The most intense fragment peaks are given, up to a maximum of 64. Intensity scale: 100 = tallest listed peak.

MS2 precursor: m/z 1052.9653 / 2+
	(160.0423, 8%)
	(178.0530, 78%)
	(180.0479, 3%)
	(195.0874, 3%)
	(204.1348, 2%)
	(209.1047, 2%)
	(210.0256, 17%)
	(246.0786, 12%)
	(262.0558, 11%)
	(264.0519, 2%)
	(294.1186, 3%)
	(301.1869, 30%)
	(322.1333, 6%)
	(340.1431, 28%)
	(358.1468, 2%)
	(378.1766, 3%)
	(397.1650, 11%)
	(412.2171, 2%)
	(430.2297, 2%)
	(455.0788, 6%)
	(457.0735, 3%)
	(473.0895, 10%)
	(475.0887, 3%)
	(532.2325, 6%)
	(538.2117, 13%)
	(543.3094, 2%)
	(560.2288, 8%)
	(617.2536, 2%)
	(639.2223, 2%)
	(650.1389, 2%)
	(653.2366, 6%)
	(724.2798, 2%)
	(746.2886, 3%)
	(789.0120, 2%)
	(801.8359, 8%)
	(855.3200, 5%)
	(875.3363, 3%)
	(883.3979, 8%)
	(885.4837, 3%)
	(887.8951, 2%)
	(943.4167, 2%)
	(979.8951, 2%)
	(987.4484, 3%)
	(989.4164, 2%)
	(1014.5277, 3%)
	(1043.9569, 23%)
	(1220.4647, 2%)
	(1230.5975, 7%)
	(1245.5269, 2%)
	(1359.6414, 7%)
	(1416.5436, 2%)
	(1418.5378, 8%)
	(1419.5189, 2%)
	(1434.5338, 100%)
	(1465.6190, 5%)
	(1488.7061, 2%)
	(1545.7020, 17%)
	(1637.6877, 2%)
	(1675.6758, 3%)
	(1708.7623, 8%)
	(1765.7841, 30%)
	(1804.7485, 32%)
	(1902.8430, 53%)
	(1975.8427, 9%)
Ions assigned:
y2	204.1348
y3	301.1869
y4	430.2297
y5	543.3094
y8	885.4837
y9	1014.5277
y11	1230.5975
y12	1359.6414
y14	1545.7020
y15	1708.7623
y16	1765.7841
y16 2+	883.3979
y17	1902.8430
y18 2+	987.4484
b3	340.1431
b4	397.1650
b5	560.2288
b6	617.2536
b7	746.2886
b8	875.3363
b11	1220.4647
b16	1804.7485
y4-H2O	412.2171
y17-NH3 2+	943.4167
b3-H2O	322.1333
a5	532.2325
prec-H2O 2+	1043.9569
int. HG	195.0874
int. AH	209.1047
Proposed peptide: MAHGYGEESEEERGLEPGK (99%)
PTMs: none; Molecular formula: C87H133N25O34S; Explained intensity: 47%; Bonds covered: 14 of 18; From protein: Secretogranin-1 (CHGB, P05060); Neutral mass: 2103.916 Da; Order not fixed by the main ion series: S9-E10, E12-G14, G18-K19

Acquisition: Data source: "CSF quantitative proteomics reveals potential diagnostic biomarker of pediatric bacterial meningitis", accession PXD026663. The sample comes from Homo sapiens. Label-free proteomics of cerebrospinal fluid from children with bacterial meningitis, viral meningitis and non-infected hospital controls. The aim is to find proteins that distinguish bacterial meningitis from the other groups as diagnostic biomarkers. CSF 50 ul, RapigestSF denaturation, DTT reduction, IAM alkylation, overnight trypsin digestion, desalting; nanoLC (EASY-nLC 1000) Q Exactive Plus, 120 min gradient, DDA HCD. Recorded for this sample: material: cerebrospinal fluid. Digestion of the proteins employed trypsin. The software merged each recognised isotope cluster into one peak at charge 1.